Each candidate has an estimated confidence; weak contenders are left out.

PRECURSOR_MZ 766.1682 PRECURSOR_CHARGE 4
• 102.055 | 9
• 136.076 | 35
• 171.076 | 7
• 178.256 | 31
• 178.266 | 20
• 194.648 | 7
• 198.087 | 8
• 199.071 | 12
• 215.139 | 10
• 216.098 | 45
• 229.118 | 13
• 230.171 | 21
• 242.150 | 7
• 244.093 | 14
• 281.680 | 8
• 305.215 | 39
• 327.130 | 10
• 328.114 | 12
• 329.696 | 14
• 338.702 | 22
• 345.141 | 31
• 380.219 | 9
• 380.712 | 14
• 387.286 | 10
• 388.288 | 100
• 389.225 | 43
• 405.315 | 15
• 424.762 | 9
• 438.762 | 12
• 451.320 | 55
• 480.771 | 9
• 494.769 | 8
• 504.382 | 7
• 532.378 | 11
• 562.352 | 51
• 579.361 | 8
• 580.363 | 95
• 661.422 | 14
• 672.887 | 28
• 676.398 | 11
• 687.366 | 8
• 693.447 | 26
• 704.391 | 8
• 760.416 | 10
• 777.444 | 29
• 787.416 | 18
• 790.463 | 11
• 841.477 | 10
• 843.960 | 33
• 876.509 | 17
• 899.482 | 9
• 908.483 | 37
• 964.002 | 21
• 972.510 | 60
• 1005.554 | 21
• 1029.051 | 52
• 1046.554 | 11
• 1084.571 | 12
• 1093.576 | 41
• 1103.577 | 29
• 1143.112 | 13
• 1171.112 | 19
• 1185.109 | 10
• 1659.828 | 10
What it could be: {"TNEK(tmtpro)VELQELNDRFANYIEK(tmtpro)": "almost certain"}
PTMs: a TMTpro tag on K4 and a TMTpro tag on K20
Precursor error: +2.0 ppm
Share of listed intensity explained: 76%
Bonds covered: 15 of 19
Species: Mus musculus
Order not fixed by the main ion series: T1-N2, N11-D12, R13-A15
Peak identities:
• 102.055 | 9 "E immonium"
• 136.076 | 35 "Y immonium"
• 171.076 | 7 "n/a"
• 178.256 | 31 "n/a"
• 178.266 | 20 "n/a"
• 194.648 | 7 "n/a"
• 198.087 | 8 "b_2-H2O"
• 199.071 | 12 "b_2-NH3"
• 215.139 | 10 "n/a"
• 216.098 | 45 "b_2"
• 229.118 | 13 "internal-VE"
• 230.171 | 21 "n/a"
• 242.150 | 7 "internal-LQ"
• 244.093 | 14 "internal-NE"
• 281.680 | 8 "y_2-H2O²⁺"
• 305.215 | 39 "cleaved tag"
• 327.130 | 10 "b_3-H2O"
• 328.114 | 12 "b_3-NH3"
• 329.696 | 14 "n/a"
• 338.702 | 22 "n/a"
• 345.141 | 31 "b_3"
• 380.219 | 9 "b_4-H2O²⁺"
• 380.712 | 14 "b_4-NH3²⁺"
• 387.286 | 10 "n/a"
• 388.288 | 100 "n/a"
• 389.225 | 43 "b_4²⁺"
• 405.315 | 15 "n/a"
• 424.762 | 9 "n/a"
• 438.762 | 12 "b_5²⁺"
• 451.320 | 55 "y_1"
• 480.771 | 9 "n/a"
• 494.769 | 8 "b_6-NH3²⁺"
• 504.382 | 7 "internal-K(tmtpro)V-CO"
• 532.378 | 11 "internal-K(tmtpro)V"
• 562.352 | 51 "y_2-H2O"
• 579.361 | 8 "n/a"
• 580.363 | 95 "y_2"
• 661.422 | 14 "internal-EK(tmtpro)V"
• 672.887 | 28 "y_8²⁺"
• 676.398 | 11 "internal-NEK(tmtpro)"
• 687.366 | 8 "n/a"
• 693.447 | 26 "y_3"
• 704.391 | 8 "n/a"
• 760.416 | 10 "b_4-NH3"
• 777.444 | 29 "b_4"
• 787.416 | 18 "y_10²⁺"
• 790.463 | 11 "internal-EK(tmtpro)VE"
• 841.477 | 10 "n/a"
• 843.960 | 33 "y_11²⁺"
• 876.509 | 17 "b_5"
• 899.482 | 9 "y_12-H2O²⁺"
• 908.483 | 37 "y_12²⁺"
• 964.002 | 21 "y_13-NH3²⁺"
• 972.510 | 60 "y_13²⁺"
• 1005.554 | 21 "b_6"
• 1029.051 | 52 "y_14²⁺"
• 1046.554 | 11 "b_15²⁺"
• 1084.571 | 12 "y_15-H2O²⁺"
• 1093.576 | 41 "y_15²⁺"
• 1103.577 | 29 "b_16²⁺"
• 1143.112 | 13 "y_16²⁺"
• 1171.112 | 19 "n/a"
• 1185.109 | 10 "b_17²⁺"
• 1659.828 | 10 "n/a"

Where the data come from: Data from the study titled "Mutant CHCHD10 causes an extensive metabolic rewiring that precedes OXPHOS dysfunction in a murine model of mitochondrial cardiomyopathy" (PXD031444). Organism(s): Mus musculus. Recorded for this sample: material: heart. Enzyme: trypsin. Acquisition details: instrument Orbitrap Fusion Lumos, fragmentation HCD.